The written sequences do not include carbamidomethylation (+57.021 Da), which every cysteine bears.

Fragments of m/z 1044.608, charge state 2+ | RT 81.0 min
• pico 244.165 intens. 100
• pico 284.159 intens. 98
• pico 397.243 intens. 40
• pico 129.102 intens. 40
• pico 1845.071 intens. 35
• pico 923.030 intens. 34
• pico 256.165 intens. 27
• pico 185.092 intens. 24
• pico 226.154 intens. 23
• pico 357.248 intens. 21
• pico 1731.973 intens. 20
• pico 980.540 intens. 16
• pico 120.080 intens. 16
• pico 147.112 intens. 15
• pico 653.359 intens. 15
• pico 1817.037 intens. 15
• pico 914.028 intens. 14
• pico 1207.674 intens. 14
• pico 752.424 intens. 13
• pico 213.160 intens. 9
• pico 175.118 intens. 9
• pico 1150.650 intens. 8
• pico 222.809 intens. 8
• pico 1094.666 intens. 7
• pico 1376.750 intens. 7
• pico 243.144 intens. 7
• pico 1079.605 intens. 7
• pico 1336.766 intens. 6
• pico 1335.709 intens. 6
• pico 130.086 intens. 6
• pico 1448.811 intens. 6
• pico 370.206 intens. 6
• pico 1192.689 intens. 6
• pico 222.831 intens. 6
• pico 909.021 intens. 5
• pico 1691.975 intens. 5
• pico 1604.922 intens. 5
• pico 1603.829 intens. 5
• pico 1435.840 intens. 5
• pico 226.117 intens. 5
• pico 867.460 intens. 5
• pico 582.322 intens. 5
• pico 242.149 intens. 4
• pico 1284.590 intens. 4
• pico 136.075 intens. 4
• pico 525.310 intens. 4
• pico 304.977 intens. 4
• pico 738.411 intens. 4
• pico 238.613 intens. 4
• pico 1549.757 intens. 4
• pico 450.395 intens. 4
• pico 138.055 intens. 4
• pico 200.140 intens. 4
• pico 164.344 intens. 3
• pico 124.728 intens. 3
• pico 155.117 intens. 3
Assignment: [Acetyl]-AAVLQQVLERPELNKLPK
Match probability: 99%
Mods: acetylation on the N-terminus | Monoisotopic mass: 2087.2103 Da | Explained intensity: 71% | Bonds covered: 11 of 17 | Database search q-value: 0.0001 | Taxon: Mus musculus | Order not fixed by the main ion series: A1-A2, L8-E9, P11-E12, L13-K15
Peaks accounted for:
* 147.11 = y1
* 244.17 = y2
* 357.25 = y3
* 1094.67 = y9
* 1691.98 = y14
* 185.09 = b2
* 284.16 = b3
* 397.24 = b4
* 653.36 = b6
* 752.42 = b7
* 1150.65 = b10
* 1376.75 = b12
* 1731.97 = b15
* 923.03 = b16^2+
* 129.10 = y1-H2O
* 130.09 = y1-NH3
* 226.15 = y2-H2O
* 914.03 = b16-H2O^2+
* 256.17 = a3
* 213.16 = VL internal
* 242.15 = LQ internal
* 243.14 = NK internal
* 370.21 = LQQ internal
* 582.32 = PELNK internal

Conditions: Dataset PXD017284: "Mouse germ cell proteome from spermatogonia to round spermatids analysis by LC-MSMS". Organism of origin: Mus musculus. Experimental condition: material: male germ cells; fraction: fraction 5. The sample was digested using trypsin. The mass spectrometer used was Q Exactive HF, with HCD as the fragmentation method.